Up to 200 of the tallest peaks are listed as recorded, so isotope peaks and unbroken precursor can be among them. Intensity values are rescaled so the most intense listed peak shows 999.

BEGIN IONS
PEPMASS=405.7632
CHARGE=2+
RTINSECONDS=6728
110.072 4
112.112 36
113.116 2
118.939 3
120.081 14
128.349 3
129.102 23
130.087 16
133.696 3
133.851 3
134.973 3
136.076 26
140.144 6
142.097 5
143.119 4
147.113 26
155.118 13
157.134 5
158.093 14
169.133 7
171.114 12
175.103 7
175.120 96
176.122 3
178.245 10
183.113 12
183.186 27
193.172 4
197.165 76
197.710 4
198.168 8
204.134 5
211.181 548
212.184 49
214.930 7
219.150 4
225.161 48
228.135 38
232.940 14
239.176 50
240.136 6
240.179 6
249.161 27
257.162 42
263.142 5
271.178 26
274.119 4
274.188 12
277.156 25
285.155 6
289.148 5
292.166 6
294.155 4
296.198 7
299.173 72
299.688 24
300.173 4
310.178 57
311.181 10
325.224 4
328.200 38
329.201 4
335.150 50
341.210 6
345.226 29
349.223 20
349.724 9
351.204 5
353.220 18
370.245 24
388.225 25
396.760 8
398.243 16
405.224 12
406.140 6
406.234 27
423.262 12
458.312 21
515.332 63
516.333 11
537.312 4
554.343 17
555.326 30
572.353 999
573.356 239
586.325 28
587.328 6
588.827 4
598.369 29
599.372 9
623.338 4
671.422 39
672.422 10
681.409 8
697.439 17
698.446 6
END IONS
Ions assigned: y1 +R at 175.120, y2 +V at 274.188, y3 +A at 345.226, y4 +L at 458.312, y5 +G at 515.332, y6 +G at 572.353, y7 +V at 671.422, b2 +(+26)-LV at 239.176, b3 +G at 296.198, b4 +G at 353.220, y1-NH3 at 158.093, y2-NH3 at 257.162, y3-NH3 at 328.200, y6-NH3 at 555.326, a1 at 112.112, a2 at 211.181, a4 at 325.224, prec-H2O^2 at 396.760, int GL-CO at 143.119, int GL at 171.114, int GGL at 228.135, int GGLA at 299.173, a1 isotope at 113.116, y1 isotope at 176.122, a2 isotope at 212.184, b2 isotope at 240.179, int GGLA isotope at 300.173, y3-NH3 isotope at 329.201, y5 isotope at 516.333, y6 isotope at 573.356, y7 isotope at 672.422
Proposed sequence: (+26)-LVGGLAVR
Posterior probability: 0.75
Measured neutral mass: 809.512 Da

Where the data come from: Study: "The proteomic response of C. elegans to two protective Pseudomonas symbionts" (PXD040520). The analysed material came from Caenorhabditis elegans. Conditions of this sample: material: whole body; genotype: wild type; treatment: Escherichia coli OP50 (control); time: 12 h post L4 (young adult); medium: peptone-free medium plates. Cleaved with trypsin. Fragment spectra were generated by HCD and measured on Orbitrap Fusion Lumos.